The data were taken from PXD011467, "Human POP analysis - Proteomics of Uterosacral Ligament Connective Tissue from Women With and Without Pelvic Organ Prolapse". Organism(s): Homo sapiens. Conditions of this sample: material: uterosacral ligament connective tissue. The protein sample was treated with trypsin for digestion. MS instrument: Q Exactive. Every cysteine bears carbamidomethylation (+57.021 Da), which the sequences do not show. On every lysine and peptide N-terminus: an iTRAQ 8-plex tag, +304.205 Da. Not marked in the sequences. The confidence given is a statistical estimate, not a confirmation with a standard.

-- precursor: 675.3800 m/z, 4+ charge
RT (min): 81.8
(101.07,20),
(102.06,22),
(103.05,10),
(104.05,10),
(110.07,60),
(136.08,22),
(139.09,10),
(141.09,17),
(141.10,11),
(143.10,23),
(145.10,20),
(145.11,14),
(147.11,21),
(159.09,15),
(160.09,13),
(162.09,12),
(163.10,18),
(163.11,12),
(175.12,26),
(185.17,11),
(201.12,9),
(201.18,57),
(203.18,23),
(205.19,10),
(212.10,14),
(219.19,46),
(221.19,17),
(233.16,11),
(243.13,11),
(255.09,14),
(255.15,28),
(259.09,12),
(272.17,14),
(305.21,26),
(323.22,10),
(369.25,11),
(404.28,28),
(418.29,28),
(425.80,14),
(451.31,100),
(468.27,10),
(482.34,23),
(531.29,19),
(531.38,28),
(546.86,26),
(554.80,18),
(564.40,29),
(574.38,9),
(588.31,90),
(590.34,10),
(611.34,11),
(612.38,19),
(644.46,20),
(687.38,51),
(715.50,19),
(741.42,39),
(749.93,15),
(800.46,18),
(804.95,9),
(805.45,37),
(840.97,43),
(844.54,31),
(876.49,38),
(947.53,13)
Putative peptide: KLLEMEEQAAFLVGSATPR
P(correct): 0.99
PTMs: only the fixed ones
Bonds covered: 15 of 18
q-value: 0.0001
Species: Homo sapiens
Peak identities: y1 at 175.12 | y2 at 272.17 | y5 at 531.29 | y6 at 588.31 | y7 at 687.38 | y8 at 800.46 | y9 at 947.53 | b1++ at 369.25 | b2++ at 425.80 | b3++ at 482.34 | b4++ at 546.86 | b5++ at 612.38 | b7++ at 741.42 | b8++ at 805.45 | b9++ at 840.97 | b10++ at 876.49 | y2-NH3 at 255.15 | imm. Q at 101.07 | imm. E at 102.06 | imm. M at 104.05 | intact tag at 305.21